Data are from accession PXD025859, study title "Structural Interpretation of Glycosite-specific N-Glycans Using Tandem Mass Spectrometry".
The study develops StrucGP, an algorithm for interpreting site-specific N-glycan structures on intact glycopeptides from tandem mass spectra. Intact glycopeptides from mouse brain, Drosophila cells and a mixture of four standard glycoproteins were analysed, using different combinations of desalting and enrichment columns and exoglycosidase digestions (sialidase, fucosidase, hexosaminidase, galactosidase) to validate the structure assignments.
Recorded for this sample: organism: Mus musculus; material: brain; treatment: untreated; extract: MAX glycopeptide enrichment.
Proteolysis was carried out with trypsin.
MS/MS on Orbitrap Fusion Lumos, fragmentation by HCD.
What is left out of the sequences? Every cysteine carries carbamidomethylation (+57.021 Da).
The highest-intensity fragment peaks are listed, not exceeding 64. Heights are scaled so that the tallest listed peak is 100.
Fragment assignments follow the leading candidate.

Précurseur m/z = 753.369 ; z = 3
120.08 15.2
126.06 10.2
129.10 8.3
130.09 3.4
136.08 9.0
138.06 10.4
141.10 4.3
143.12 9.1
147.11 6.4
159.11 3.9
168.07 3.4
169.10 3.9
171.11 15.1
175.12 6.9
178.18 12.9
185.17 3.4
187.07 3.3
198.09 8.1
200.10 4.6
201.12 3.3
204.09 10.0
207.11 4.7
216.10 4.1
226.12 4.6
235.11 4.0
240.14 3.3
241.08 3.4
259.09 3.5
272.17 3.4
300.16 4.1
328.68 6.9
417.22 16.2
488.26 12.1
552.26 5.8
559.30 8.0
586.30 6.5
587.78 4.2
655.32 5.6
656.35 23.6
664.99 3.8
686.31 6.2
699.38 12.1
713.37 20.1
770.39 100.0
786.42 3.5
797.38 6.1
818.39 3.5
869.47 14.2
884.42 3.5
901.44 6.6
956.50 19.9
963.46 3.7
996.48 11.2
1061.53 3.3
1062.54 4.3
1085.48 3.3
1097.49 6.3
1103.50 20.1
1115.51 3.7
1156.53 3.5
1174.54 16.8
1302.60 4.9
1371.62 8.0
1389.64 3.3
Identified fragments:
mz,ion
175.12,y1 +R
417.22,y5
488.26,y6 +A
559.30,y7 +A
656.35,y8 +P
328.68,y8^2
713.37,y9 +G
770.39,y10 +G
869.47,y11 +V
956.50,y12 +S
235.11,b2 +FS
586.30,b5 +ITH
699.38,b6 +I
786.42,b7 +S
901.44,b8 +D
1103.50,b10 +SD
552.26,b10^2
1174.54,b11 +A
587.78,b11^2
1302.60,b12 +Q
1389.64,b13 +S
1085.48,b10-H2O
1156.53,b11-H2O
1371.62,b13-H2O
686.31,b13-H2O^2
207.11,a2
141.10,int PA-CO
169.10,int PA
187.07,int DA
198.09,int QS-H2O
200.10,int AQ
201.12,int SI
216.10,int QS
226.12,int GPA
240.14,int PAA
120.08,immonium F
Assignment: FSITHISDSDAQSVGGPAAGAGGR [very high]
Modifications: none
Elemental formula: C94H148N30O35
Calculated mass: 2257.0723 Da
Cleavages seen: 16 of 23
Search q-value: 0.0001
Organism: Mus musculus
Order not shown by the fragments: F1-S2, I3-H5, S9-D10, G20-G23